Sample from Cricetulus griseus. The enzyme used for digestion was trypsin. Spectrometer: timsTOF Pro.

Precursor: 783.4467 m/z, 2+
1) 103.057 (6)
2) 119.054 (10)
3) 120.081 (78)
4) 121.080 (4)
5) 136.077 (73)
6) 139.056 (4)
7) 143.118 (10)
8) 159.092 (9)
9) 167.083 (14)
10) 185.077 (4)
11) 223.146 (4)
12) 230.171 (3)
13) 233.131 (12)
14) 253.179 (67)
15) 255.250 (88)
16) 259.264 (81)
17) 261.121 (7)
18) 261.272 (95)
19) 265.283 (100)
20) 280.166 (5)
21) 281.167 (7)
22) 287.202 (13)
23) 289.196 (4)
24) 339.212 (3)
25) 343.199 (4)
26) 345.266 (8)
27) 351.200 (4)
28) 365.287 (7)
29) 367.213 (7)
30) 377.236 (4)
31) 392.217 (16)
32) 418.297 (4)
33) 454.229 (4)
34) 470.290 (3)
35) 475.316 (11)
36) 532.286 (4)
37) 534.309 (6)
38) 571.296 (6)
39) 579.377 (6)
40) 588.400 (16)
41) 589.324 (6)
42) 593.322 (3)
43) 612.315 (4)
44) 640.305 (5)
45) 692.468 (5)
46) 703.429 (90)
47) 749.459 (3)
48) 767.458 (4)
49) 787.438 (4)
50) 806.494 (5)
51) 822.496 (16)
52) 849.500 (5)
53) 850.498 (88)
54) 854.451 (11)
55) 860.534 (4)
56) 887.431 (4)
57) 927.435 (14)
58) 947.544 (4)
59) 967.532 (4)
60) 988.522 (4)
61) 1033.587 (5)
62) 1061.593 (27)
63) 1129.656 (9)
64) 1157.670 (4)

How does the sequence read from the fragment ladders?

Neutral precursor mass: 1564.879 Da, from m/z 783.4467 at charge 2+.

b series read N-terminus first; origin at a proton (1.007):
b1 418.297: +417.290 = L/I with the terminal +304.21
b2 475.316: +57.019 = G
b3 588.400: +113.084 = L/I
b4 703.429: +115.029 = D
b5 850.498: +147.069 = F
b6 947.544: +97.046 = P
b7 1061.593: +114.049 = N
How far from the last b ion to MH+ minus water? 486.28 = a stretch of undetermined residues

Sequence with mass gaps: [TMTpro]-LGLDFPN[486.28 Da]. Any L could be I.

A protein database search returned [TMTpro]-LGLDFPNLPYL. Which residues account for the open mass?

The gap of 486.28 is LPYL, calculated 486.284.
The whole peptide comes to 1564.883 Da, against 1564.879 measured.

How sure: 99%
Fragment assignments: 120.081 (immonium F) | 136.077 (immonium Y) | 392.217 (y3) | 418.297 (b1) | 475.316 (b2) | 588.400 (b3) | 703.429 (b4) | 822.496 (a5) | 850.498 (b5) | 947.544 (b6) | 1061.593 (b7)